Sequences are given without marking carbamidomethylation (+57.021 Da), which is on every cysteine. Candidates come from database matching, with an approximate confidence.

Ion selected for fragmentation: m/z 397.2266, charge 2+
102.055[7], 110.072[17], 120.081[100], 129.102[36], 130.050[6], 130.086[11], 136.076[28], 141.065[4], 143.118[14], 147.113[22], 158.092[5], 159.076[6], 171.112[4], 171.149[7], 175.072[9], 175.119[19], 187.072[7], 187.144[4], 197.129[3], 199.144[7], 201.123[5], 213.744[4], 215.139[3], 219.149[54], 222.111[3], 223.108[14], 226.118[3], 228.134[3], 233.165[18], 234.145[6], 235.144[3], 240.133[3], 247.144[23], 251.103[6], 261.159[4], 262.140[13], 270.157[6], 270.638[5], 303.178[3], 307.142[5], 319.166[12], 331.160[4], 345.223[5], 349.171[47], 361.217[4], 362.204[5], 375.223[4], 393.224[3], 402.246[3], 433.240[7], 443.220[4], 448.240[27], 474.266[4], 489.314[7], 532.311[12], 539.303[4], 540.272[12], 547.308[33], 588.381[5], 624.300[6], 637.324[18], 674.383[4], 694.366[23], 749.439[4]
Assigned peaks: 147.11 (y1), 262.14 (y2), 349.17 (y3), 448.24 (y4), 547.31 (y5), 247.14 (b2), 532.31 (b5), 129.10 (y1-H2O), 130.09 (y1-NH3), 331.16 (y3-H2O), 219.15 (a2), 171.15 (VV-CO internal), 199.14 (VV internal), 120.08 (immonium F)
Peptide: VFVVSDK
Assignment confidence: 0.99
Not ruled out: none in contention
Precursor mass error: +0.6 ppm; Share of listed intensity explained: 52%; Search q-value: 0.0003; Residues whose order the peaks leave open: V1-F2
Likely also present: NNITPLHVAGR, 3+, precursor 397.89. Ions: 175.12 (y1), 303.18 (y3), 402.25 (y4), 539.30 (y5), 749.44 (y7)

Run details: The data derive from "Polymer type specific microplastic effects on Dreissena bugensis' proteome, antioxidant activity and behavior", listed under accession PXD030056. Sample organism: Dreissena rostriformis bugensis. Sample details: material: digestive gland. The proteins underwent trypsin digestion. MS instrument: Q Exactive HF-X.